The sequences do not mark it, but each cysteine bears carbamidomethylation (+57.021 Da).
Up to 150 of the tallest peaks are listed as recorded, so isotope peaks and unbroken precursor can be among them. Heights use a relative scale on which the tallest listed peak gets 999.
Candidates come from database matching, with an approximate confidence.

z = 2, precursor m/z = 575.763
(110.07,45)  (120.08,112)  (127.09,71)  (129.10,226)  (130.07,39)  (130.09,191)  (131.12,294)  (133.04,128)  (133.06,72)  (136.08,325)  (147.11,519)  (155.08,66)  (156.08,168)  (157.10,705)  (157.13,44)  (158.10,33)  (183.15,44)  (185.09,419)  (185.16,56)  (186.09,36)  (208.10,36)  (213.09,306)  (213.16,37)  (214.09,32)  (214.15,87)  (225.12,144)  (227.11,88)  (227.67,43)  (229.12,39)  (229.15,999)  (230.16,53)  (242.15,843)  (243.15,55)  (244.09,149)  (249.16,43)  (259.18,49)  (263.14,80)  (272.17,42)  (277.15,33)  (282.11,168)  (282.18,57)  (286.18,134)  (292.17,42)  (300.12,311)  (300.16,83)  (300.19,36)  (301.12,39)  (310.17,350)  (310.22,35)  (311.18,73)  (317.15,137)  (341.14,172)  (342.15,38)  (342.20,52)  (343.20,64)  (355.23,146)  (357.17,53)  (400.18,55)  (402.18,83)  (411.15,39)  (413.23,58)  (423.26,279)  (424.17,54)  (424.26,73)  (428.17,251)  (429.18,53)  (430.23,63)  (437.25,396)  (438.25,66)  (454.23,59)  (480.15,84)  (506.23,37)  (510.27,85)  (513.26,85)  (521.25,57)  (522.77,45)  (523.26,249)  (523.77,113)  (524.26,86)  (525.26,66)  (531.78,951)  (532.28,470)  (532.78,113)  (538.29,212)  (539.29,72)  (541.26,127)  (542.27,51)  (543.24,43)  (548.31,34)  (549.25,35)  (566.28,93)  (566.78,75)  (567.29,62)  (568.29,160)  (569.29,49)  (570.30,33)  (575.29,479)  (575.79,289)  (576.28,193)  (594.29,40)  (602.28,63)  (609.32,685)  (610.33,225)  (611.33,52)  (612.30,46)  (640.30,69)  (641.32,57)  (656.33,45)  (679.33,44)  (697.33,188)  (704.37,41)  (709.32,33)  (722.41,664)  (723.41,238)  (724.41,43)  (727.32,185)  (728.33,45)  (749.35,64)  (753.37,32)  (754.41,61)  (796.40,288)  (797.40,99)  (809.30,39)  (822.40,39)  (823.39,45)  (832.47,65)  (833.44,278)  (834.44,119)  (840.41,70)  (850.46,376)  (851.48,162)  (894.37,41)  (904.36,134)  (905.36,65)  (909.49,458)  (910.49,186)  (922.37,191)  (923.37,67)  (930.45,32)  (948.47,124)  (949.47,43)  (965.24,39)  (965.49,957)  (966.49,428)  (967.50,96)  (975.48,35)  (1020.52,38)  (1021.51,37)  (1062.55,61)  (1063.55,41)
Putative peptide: AGICFGDSGGPL, probability 0.99
Molecular formula: C49H75N13O17S; Monoisotopic mass: 1149.5125 Da; Matched intensity: 15%; Peptide ends: one end was not made by the enzyme; Residues the ladder does not order: A1-I3, G6-D7, P11-L12
Peaks accounted for:
120.08 imm F
133.04 imm C(cam)
214.15 a3
229.15 y2
230.16 y2 M+1
242.15 b3
243.15 b3 M+1
286.18 y3
343.20 y4
402.18 b4
430.23 y5
521.25 a5
549.25 b5
602.28 y7
749.35 y8
904.36 b10-H2O
905.36 b10-H2O M+1
922.37 b10
923.37 b10 M+1

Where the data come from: Organism: Homo sapiens. Sample details: material: colon biopsy tissue; clinical group: severe ulcerative colitis; treatment: none (no infliximab history). The protease here was trypsin. The measurements used Orbitrap Exploris 480 as the mass spectrometer and HCD for fragmentation.